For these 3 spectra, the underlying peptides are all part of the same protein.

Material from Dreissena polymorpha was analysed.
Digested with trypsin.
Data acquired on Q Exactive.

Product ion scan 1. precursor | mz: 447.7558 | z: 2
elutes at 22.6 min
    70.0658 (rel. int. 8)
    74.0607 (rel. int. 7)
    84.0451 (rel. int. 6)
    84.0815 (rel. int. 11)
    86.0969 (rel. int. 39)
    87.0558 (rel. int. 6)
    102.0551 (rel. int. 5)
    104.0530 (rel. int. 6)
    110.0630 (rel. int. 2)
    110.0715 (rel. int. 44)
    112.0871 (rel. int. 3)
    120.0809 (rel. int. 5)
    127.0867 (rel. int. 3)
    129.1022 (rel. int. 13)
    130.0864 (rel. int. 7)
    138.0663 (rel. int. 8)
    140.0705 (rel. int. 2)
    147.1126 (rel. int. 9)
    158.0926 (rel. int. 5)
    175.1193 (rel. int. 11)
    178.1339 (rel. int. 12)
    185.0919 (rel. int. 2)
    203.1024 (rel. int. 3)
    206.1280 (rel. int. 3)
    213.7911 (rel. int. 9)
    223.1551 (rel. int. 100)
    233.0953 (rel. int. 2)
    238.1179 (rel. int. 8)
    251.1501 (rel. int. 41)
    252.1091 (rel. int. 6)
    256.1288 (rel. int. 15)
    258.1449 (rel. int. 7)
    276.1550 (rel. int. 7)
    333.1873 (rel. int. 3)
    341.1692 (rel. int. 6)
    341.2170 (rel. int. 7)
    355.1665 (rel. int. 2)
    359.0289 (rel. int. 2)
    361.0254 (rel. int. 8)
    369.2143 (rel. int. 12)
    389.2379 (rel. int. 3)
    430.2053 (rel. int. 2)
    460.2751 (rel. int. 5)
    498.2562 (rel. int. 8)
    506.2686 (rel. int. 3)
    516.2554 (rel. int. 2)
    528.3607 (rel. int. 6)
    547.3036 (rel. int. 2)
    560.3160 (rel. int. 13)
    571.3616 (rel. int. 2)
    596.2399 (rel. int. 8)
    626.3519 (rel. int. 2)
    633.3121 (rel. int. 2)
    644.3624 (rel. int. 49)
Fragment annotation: 70.0658: P immonium, 84.0451: E-18 immonium, 84.0815: K-17 immonium, 86.0969: L/I immonium, 102.0551: E immonium, 110.0715: H immonium, 129.1022: y_1-18, 130.0864: y_1-17, 147.1126: y_1, 185.0919: PS internal, 223.1551: a_2, 238.1179: PSA-18 internal, 251.1501: b_2, 256.1288: PSA internal, 258.1449: y_2-18, 276.1550: y_2, 369.2143: IPSA internal, 389.2379: y_3, 460.2751: y_4, 498.2562: PSALE internal, 506.2686: b_5, 547.3036: y_5, 626.3519: y_6-18, 644.3624: y_6
Peptide call: HIPSALEK
Estimated confidence: secure
Alternative assignments: n/a

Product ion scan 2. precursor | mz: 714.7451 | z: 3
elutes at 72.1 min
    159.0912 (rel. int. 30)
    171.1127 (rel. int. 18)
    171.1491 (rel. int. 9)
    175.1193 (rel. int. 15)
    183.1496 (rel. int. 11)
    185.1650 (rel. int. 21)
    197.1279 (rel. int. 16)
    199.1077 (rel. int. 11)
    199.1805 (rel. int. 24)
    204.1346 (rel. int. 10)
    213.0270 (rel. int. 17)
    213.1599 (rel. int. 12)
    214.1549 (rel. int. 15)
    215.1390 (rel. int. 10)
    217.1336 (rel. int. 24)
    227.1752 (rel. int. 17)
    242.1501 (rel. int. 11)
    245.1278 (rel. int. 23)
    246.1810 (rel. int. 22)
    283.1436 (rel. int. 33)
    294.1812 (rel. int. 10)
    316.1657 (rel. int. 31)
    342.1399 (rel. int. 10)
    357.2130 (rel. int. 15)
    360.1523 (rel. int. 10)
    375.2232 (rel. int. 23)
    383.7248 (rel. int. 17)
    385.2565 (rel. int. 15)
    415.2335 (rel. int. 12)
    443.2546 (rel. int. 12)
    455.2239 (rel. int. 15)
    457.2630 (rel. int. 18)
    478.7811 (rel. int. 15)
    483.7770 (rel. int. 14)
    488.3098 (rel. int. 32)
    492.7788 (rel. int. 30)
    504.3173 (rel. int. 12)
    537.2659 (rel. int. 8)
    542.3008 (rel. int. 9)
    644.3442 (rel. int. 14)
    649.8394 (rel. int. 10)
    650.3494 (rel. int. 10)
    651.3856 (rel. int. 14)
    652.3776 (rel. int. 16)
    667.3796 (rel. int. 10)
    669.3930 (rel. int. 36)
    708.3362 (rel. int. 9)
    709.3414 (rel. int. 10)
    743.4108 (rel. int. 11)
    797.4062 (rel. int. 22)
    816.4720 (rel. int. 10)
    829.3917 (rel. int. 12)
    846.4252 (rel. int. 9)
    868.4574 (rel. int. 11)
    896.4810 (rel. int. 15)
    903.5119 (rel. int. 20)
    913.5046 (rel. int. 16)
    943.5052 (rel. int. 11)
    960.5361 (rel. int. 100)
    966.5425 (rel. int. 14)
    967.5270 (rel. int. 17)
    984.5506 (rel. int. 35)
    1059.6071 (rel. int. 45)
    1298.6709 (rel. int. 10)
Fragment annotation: 171.1127: AV internal, 197.1279: VP internal, 199.1805: II-28 internal, 214.1549: a_2, 215.1390: TI internal, 217.1336: PF-28 internal, 227.1752: II internal, 242.1501: b_2, 245.1278: PF internal, 246.1810: y_2, 316.1657: PFA internal, 357.2130: y_3-18, 360.1523: GSNT internal, 375.2232: y_3, 383.7248: b_7^2, 415.2335: AVPF internal, 443.2546: y_8-18^2, 457.2630: b_8^2, 483.7770: b_9-18^2, 488.3098: y_4, 492.7788: b_9^2, 651.3856: b_6-18, 669.3930: b_6, 816.4720: y_7, 896.4810: b_8-17, 903.5119: y_8, 913.5046: b_8, 943.5052: y_9-17, 960.5361: y_9, 966.5425: b_9-18, 967.5270: b_9-17, 984.5506: b_9, 1059.6071: y_10
Peptide call: QLKEAVPFAVVGSNTIIEVK
Estimated confidence: secure
Alternative assignments: n/a

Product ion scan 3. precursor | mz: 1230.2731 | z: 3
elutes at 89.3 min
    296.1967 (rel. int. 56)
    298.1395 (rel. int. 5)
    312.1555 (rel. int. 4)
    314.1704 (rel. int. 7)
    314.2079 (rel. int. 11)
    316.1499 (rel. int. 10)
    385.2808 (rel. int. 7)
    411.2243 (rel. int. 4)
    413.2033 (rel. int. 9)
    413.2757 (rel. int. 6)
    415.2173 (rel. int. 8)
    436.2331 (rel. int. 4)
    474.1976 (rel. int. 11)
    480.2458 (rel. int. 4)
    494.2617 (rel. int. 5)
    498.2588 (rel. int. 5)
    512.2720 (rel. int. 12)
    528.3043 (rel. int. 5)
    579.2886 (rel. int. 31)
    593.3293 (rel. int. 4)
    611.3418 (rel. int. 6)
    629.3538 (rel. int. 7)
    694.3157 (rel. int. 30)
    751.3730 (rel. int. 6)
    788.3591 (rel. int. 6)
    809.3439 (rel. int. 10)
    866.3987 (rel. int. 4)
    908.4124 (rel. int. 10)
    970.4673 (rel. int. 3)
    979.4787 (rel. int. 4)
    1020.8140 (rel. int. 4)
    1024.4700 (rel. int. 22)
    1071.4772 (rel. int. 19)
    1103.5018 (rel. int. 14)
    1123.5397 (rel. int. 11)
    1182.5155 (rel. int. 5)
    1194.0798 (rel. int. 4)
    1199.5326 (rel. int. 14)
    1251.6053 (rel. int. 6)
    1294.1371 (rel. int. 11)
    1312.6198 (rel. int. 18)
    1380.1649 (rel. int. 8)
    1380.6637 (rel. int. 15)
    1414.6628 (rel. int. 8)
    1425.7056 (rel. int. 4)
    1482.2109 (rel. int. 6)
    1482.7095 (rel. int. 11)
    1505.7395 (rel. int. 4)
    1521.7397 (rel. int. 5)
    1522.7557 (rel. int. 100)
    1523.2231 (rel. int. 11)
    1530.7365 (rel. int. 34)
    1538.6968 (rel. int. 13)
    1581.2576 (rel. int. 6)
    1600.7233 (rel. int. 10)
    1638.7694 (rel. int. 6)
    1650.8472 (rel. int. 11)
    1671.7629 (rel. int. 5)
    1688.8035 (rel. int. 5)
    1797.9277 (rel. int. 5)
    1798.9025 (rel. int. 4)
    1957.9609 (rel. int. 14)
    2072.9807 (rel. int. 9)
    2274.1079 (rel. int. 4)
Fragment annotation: 296.1967: b_3-18, 298.1395: VDT-18 internal, 314.1704: VVD internal, 314.2079: b_3, 316.1499: VDT internal, 385.2808: a_4, 413.2033: VDTP internal, 413.2757: b_4, 415.2173: TVVD internal, 474.1976: PGFGD internal, 528.3043: b_5, 579.2886: y_4, 611.3418: b_6-18, 629.3538: b_6, 694.3157: y_5, 809.3439: y_6, 908.4124: y_7, 970.4673: y_15-18^2, 979.4787: y_15^2, 1071.4772: y_8, 1123.5397: b_21-18^2, 1182.5155: y_9-17, 1194.0798: y_19^2, 1199.5326: y_9, 1294.1371: y_21^2, 1312.6198: y_10, 1380.1649: y_23^2, 1380.6637: y_23^2 iso1, 1425.7056: y_11, 1482.2109: y_25^2, 1482.7095: y_25^2 iso1, 1505.7395: y_12-17, 1521.7397: y_26-18^2, 1522.7557: y_12, 1530.7365: y_26^2, 1581.2576: y_27^2, 1638.7694: y_28^2, 1650.8472: y_13, 1797.9277: y_14, 1957.9609: y_15, 2072.9807: y_16
Peptide call: LTVVDTPGFGDSLNSIDC[Carbamidomethyl]FKPILQYVDDQFER
Estimated confidence: probable
Alternative assignments: n/a
Probable second peptide in the scan: SDDVTVDAGLAAKEADELFAAGEYQVGTDESVFNR (3+, m/z 1230.58): 436.2331: y_3, 751.3730: y_6, 866.3987: y_7, 1024.4700: y_9, 1251.6053: y_11, 1414.6628: y_12, 1600.7233: y_14, 1671.7629: y_15

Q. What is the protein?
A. Septin (DPMN_013762, A0A9D4N610).

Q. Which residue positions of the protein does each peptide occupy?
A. HIPSALEK (122-129), LTVVDTPGFGDSLNSIDCFKPILQYVDDQFER (152-183), QLKEAVPFAVVGSNTIIEVK (285-304).

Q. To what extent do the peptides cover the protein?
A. 60 of 432 residues covered (14%).